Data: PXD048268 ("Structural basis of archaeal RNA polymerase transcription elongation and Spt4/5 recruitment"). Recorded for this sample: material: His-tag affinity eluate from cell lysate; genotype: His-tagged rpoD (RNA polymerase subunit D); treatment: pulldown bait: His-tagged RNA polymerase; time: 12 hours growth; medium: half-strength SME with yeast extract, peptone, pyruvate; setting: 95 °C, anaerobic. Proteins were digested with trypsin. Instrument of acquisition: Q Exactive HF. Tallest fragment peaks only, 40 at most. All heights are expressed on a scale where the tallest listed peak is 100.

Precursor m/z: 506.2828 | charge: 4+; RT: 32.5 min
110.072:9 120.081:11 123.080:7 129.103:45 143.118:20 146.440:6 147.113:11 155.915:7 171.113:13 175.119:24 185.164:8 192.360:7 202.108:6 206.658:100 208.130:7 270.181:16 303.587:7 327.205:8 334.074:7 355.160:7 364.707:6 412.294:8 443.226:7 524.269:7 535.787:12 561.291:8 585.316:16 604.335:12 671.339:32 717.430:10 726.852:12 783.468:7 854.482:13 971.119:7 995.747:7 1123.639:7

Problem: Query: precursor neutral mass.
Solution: 2021.102 Da, which is the difference m/z − 1.00728 multiplied by 4.

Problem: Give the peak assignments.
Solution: 671.339 -> y12(2+); 175.119 -> y1; 143.118 -> a2; 270.181 -> b3; 585.316 -> y10(2+); 854.482 -> y7; 171.113 -> b2; 535.787 -> y9(2+); 726.852 -> y13-17(2+); 604.335 -> y5; 717.430 -> y6; 110.072 -> imm H; 327.205 -> internal GVIG

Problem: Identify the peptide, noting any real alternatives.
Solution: IGVIGLQGDVSEHIEATKR, probability 0.99

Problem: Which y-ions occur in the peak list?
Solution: y1, y5, y6, y7, y9, y10 and y12.

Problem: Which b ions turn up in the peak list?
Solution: b2 and b3.